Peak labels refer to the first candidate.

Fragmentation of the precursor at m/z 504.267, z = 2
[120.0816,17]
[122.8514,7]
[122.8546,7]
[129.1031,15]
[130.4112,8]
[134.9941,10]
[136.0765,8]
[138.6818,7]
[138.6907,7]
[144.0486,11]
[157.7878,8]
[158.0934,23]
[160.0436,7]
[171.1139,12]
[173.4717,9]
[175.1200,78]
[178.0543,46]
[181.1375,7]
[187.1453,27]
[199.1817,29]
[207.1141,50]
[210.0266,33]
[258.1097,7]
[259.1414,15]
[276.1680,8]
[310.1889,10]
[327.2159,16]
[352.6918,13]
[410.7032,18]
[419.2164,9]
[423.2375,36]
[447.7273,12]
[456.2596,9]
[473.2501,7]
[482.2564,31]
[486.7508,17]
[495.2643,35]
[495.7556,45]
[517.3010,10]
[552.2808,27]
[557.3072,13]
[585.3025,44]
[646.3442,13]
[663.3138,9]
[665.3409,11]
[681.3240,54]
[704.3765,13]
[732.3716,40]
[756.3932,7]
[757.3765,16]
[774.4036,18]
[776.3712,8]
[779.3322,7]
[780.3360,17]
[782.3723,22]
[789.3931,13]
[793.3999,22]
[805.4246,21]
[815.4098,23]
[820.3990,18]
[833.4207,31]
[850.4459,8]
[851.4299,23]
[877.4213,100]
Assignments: y1 (175.1200), y2 (276.1680), y3 (423.2375), y4 (552.2808), y5 (681.3240), y6++ (419.2164), y7++ (447.7273), b2 (171.1139), b3 (327.2159), b4 (456.2596), b5 (585.3025), b6 (732.3716), b7 (833.4207), y1-NH3 (158.0934), y2-NH3 (259.1414), y5-H2O (663.3138), y6-NH3 (820.3990), y6-NH3++ (410.7032), y7-NH3 (877.4213), b3-NH3 (310.1889), b7-H2O (815.4098), a5 (557.3072), a6 (704.3765), a7 (805.4246), prec-H2O++ (495.2643), prec-NH3++ (495.7556), F immonium (120.0816)
Best match: LGREEFTR, probability 0.99
Mods: none
Molecular formula: C43H70N14O14
Calculated mass: 1006.5196 Da
Share of listed intensity explained: 57%
Bonds covered: 7 of 7
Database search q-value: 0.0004
Protein: DNA-directed RNA polymerase subunit beta (rpoB, Q1Q128)
Residues: 766-773
Observed mass: 1006.519 Da

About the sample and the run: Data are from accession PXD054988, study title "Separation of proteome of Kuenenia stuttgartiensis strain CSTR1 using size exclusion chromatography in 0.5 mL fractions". The sample under study is from Candidatus Kuenenia stuttgartensis. Proteins were subjected to digestion with trypsin. Spectra were recorded on Orbitrap Fusion using HCD fragmentation.